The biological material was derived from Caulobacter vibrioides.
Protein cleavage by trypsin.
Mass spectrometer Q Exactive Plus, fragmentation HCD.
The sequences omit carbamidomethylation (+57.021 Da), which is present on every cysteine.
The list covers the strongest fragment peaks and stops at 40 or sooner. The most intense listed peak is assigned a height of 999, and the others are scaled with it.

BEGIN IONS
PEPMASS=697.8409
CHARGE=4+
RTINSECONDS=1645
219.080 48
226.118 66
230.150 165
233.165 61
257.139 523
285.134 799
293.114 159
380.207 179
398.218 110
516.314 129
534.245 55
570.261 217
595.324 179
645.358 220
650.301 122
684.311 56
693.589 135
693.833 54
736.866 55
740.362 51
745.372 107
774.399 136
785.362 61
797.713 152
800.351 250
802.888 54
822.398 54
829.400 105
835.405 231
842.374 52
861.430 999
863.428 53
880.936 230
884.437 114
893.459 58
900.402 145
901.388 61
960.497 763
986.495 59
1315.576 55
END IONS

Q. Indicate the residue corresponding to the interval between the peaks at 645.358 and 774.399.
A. Gap of 129.041 observed, consistent with residue mass 129.043 for glutamate (E).

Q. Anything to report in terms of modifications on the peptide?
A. No.

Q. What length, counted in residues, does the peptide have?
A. 26 residues.

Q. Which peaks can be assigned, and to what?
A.
mz,ion
516.314,y4
645.358,y5 +E
774.399,y6 +E
861.430,y7 +S
960.497,y8 +V
595.324,y10++ +TK
745.372,y13++ +QGD
802.888,y14++ +D
880.936,y16++ +GV
740.362,y21+++
797.713,y23+++ +GD
835.405,y24+++ +L
884.437,y25+++ +F
285.134,b2 +HF
398.218,b3 +L
570.261,b5 +GD
684.311,b7 +GG
785.362,b8 +T
650.301,b13++
800.351,b16++ +QGD
736.866,y13-NH3++
380.207,b3-H2O
534.245,b11-H2O++
842.374,b17-NH3++
257.139,a2
693.589,parent-NH3++++
230.150,internal-TK

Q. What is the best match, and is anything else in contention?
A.
  HFLGDGGTDKGVDQGDTKVSEEELVR [secure, 99%]

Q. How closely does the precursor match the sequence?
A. By calculation the m/z is 697.8401, which means an error of +1.2 ppm.

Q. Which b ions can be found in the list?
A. b2, b3, b5, b7, b8, b13 and b16.